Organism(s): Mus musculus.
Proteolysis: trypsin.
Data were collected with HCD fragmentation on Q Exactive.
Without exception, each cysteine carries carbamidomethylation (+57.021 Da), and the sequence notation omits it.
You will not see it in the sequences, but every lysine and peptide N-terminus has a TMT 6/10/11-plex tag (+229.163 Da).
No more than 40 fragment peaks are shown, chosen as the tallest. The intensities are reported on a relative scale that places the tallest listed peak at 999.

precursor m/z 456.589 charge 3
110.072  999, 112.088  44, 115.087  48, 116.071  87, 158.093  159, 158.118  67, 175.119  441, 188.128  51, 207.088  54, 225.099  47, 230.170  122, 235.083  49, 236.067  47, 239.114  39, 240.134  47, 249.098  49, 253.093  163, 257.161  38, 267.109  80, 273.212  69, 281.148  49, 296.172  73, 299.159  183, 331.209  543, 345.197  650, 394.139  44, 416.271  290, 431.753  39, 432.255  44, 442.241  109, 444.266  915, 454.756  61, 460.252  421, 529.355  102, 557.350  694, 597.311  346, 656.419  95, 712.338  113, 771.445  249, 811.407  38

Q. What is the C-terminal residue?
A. R, arginine.

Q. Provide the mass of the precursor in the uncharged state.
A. 1366.745 Da, i.e. (m/z − 1.00728) × 3.

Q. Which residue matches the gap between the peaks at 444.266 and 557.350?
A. Spacing 113.084 -> leucine or isoleucine (L/I), residue mass 113.084.

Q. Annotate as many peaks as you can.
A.
y1	175.119
y3	331.209
y4	460.252
y5	597.311
y5++	299.159
y6	712.338
y7	811.407
b1	345.197
b2	444.266
b3	557.350
b4	656.419
b5	771.445
b6++	454.756
y1-NH3	158.093
y2-NH3	257.161
y4-H2O	442.241
a2	416.271
a3	529.355
internal-DH-CO	225.099
internal-HE-CO	239.114
internal-HE-H2O	249.098
internal-DH	253.093
internal-HE	267.109
imm(H)	110.072
imm(R-NH3)	112.088
cleaved tag	230.170

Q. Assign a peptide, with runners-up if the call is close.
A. DVLVDHEGVR [secure]

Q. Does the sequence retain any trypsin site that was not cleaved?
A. None present.